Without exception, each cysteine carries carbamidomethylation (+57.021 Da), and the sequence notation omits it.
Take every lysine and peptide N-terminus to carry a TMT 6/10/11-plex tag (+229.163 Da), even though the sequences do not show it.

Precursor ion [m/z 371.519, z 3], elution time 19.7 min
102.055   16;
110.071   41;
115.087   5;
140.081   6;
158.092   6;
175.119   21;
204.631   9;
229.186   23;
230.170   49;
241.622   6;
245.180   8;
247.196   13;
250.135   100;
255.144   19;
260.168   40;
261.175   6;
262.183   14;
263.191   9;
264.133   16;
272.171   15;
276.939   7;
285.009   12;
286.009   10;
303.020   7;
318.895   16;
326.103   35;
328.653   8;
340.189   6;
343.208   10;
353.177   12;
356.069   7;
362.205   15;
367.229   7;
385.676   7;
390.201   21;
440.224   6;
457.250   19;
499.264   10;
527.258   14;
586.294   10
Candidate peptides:
1) CHENAPR, confident, 99%
PTMs: only the fixed ones | Formula: C42[13C]4H74N15[15N]O14S | Backbone bonds with an ion: 6 of 6 | From protein: Phosphatidylinositol 5-phosphate 4-kinase type-2 alpha (Pip4k2a, O70172) | Protein's organism: Mus musculus | Precursor neutral mass: 1111.535 Da
Marked peaks:
Imm-E	102.055
Imm-H	110.071
y1-NH3	158.092
y1	175.119
cleaved tag	230.170
y2-NH3	255.144
b2^2+	264.133
y2	272.171
b3^2+	328.653
y3	343.208
y6-H2O^2+	353.177
a1	362.205
b4^2+	385.676
b1	390.201
y4-NH3	440.224
y4	457.250
a2	499.264
b2	527.258
y5	586.294

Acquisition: The sample under study is from Mus musculus. Affinity purification of biotin-tagged PI3K p110δ from primary mouse CD4+ T cells, compared with control purifications from BirA-only mice, identifies the p110δ interactome. Purifications from unstimulated and TCR-stimulated cells were compared, and the interactome of naïve CD4+ T cells was compared with that of IL-2-expanded T cell blasts. Three independent experiments were TMT10plex-labelled and pooled. Sample details: material: CD4+ T cell blasts; extract: streptavidin affinity purification; mixed: p110δ-AviTag vs control pull-down, unstimulated vs TCR-stimulated. The proteins were cleaved with trypsin. Acquired on Q Exactive Plus with HCD.